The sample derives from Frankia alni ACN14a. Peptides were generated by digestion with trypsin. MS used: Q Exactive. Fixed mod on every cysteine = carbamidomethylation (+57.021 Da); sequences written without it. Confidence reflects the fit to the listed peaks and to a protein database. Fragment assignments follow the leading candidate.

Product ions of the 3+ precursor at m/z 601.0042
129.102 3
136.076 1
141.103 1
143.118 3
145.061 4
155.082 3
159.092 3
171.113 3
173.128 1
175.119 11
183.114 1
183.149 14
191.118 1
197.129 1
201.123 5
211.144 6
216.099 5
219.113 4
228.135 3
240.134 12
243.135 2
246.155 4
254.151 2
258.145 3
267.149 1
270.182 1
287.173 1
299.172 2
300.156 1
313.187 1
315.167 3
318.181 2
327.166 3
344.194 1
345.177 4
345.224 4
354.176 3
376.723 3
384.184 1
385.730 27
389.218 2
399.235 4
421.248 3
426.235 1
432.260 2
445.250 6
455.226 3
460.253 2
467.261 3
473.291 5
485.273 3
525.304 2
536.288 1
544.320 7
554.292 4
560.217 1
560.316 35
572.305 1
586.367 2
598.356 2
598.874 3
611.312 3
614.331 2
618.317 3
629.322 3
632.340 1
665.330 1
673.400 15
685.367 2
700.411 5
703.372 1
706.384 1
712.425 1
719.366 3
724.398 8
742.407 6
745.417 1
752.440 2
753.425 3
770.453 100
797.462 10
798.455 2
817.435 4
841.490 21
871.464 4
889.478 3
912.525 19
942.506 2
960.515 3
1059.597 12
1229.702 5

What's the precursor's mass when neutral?
Taking the proton mass 1.00728 off the m/z and then multiplying by 3 gives 1799.991 Da.

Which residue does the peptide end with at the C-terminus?
That is arginine (R).

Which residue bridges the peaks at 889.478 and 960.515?
The observed gap, 71.037, agrees with the residue mass of alanine (A), 71.037.

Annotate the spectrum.
int(AV-CO) at 143.118, b2 at 145.061, int(AV) at 171.113, int(SL-CO) at 173.128, y1 at 175.119, int(SL-H2O) at 183.114, int(PL-CO) at 183.149, int(FA-CO) at 191.118, int(SL) at 201.123, int(PL) at 211.144, int(SQ) at 216.099, int(FA) at 219.113, int(QV) at 228.135, b3-H2O at 240.134, y2 at 246.155, b3 at 258.145, int(VGL) at 270.182, int(QVA) at 299.172, int(SQV) at 315.167, int(GLF) at 318.181, b4-H2O at 327.166, b4 at 345.177, y3 at 345.224, y7-H2O 2+ at 376.723, b5-H2O at 384.184, y7 2+ at 385.730, int(GLFA) at 389.218, y8 2+ at 421.248, int(PLSQ) at 426.235, b6-H2O at 455.226, int(PLSQV) at 525.304, b7-H2O at 554.292, y5 at 560.316, b7 at 572.305, b8-H2O at 611.312, b8 at 629.322, y6 at 673.400, y14 2+ at 700.411, b9-H2O at 724.398, b9 at 742.407, y7-H2O at 752.440, y7-NH3 at 753.425, y7 at 770.453, y8 at 841.490, b10-H2O at 871.464, b10 at 889.478, y9 at 912.525, b11-H2O at 942.506, b11 at 960.515, y10 at 1059.597, y12 at 1229.702

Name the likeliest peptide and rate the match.
GSLSGAVGLFAAPLSQVAR
Conf.: very strong, 99%

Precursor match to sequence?
With a calculated m/z of 601.0037, the error comes to +0.8 ppm.